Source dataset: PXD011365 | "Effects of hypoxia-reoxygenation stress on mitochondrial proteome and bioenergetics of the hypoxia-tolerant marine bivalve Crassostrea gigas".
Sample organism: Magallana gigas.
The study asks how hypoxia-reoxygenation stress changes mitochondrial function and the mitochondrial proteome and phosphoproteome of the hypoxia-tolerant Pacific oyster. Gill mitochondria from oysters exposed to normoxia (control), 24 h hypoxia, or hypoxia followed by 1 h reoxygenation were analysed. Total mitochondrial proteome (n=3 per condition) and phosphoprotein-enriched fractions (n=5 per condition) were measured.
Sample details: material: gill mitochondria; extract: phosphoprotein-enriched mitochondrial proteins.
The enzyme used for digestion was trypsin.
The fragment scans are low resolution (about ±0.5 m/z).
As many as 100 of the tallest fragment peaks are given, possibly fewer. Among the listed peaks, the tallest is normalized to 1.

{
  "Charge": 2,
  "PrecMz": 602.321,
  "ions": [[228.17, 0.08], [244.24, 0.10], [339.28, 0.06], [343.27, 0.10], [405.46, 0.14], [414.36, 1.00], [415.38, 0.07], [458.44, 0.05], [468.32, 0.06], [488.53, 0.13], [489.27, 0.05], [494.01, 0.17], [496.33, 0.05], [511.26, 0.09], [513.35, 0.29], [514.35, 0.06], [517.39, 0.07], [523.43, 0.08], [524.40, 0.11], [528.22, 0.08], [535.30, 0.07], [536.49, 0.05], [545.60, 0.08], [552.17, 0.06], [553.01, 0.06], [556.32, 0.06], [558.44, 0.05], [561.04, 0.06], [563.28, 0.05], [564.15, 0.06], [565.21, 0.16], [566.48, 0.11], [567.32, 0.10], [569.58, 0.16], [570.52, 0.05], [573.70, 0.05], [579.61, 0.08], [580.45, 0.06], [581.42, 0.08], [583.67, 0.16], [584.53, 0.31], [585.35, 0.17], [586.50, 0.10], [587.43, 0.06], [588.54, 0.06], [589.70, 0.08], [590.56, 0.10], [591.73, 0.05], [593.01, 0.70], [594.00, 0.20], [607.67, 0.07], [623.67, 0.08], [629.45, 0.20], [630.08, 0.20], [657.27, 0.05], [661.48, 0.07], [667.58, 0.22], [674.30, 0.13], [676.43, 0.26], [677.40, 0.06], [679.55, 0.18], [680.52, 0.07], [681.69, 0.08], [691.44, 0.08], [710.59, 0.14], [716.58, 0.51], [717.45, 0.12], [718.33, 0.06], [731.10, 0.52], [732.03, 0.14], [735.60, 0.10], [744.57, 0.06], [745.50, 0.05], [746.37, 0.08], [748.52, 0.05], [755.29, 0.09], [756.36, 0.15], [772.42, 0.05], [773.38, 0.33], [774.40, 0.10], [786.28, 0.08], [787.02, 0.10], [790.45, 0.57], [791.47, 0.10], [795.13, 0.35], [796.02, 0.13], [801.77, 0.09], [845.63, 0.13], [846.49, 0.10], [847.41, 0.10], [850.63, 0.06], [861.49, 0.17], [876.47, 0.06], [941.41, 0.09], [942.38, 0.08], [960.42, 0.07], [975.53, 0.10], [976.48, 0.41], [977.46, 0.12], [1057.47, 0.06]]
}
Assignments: 414.36 y4, 513.35 y5, 676.43 y6, 790.45 y7, 861.49 y8, 976.48 y9, 228.17 b2, 343.27 b3, 528.22 b5, 691.44 b6, 1057.47 b10, 496.33 y5-NH3, 511.26 b5-NH3, 674.30 b6-NH3, 593.01 p-H2O++, 415.38 y4 M+1, 514.35 y5 M+1, 677.40 y6 M+1, 791.47 y7 M+1, 977.46 y9 M+1
Rank 1: LNDANYVPGLK
Match confidence: confident
PTMs: none
Molecular formula: C54H86N14O17
Bond coverage: 7 of 10